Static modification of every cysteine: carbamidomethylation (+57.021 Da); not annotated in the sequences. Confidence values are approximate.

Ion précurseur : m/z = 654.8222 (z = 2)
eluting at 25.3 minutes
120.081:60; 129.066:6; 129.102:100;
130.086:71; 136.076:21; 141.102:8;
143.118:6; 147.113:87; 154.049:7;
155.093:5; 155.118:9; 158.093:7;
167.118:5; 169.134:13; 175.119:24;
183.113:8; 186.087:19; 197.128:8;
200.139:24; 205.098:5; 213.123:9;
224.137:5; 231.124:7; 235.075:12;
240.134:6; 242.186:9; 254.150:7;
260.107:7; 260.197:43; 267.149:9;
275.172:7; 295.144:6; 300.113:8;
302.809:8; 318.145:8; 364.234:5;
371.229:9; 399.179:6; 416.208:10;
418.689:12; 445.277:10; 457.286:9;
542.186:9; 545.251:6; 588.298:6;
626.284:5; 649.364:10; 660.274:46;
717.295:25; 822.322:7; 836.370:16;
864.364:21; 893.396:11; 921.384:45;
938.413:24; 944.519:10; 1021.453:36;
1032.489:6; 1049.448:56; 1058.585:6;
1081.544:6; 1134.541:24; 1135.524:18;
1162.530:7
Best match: VCREDGFGQLK - 99%
Chemical formula: C55H89N17O18S
Error: +0.5 ppm
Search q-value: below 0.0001
Protein: Ribosomal RNA large subunit methyltransferase J (rlmJ, B4EZ76)
Residues: 139-149
Species: Proteus mirabilis
Order taken from the database: V1-C2
Assignments: 147.113 y1, 260.197 y2, 445.277 y4, 649.364 y6, 260.107 b2, 416.208 b3, 545.251 b4, 660.274 b5, 717.295 b6, 864.364 b7, 921.384 b8, 1049.448 b9, 1162.530 b10, 129.102 y1-H2O, 130.086 y1-NH3, 242.186 y2-H2O, 371.229 y3-NH3, 399.179 b3-NH3, 836.370 a7, 893.396 a8, 1021.453 a9, 1134.541 a10, 158.093 int GQ-CO, 186.087 int GQ, 205.098 int GF, 120.081 immonium F

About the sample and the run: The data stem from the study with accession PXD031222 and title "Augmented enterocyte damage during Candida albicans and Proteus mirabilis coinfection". Organisms in this study: Candida albicans and Proteus mirabilis HI4320. The sample: strain: HI4320; medium: KBM cell culture medium; treatment: none (unconditioned medium); time: 5 h. Protease for the digest: trypsin. The spectra were recorded on Q Exactive HF.